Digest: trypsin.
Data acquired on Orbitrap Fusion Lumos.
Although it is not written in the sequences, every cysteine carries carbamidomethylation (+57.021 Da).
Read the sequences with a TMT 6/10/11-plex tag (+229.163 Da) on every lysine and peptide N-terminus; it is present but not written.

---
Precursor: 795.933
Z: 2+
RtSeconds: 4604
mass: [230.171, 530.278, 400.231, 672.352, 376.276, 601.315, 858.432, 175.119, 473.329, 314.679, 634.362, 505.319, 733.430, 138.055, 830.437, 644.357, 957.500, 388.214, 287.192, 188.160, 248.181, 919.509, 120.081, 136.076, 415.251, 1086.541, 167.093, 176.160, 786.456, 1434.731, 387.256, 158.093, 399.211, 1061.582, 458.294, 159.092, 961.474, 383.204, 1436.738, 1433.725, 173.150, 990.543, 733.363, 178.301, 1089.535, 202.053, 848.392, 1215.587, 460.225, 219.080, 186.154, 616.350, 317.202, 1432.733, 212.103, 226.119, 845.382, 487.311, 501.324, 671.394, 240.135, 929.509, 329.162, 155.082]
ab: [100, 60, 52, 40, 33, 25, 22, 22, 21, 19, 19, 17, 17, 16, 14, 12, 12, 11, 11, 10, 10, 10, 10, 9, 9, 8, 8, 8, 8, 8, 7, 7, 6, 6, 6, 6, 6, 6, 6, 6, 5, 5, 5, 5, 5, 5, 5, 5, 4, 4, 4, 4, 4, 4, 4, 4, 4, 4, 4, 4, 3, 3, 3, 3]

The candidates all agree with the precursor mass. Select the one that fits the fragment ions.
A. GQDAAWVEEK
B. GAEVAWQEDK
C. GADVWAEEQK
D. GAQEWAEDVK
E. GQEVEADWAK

A, GQDAAWVEEK.

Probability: 99%
Ions assigned:
- y1, 376.276
- y2, 505.319
- y3, 634.362
- y4, 733.430
- y5, 919.509
- y6, 990.543
- y7, 1061.582
- b1, 287.192
- b2, 415.251
- b3, 530.278
- b4, 601.315
- b5, 672.352
- b6, 858.432
- b7, 957.500
- b8, 1086.541
- b9, 1215.587
- y2-H2O, 487.311
- y3-H2O, 616.350
- a2, 387.256
- a5, 644.357
- a6, 830.437
- a7, 929.509
- internal AAW, 329.162
- imm(W), 159.092
- tag ion, 230.171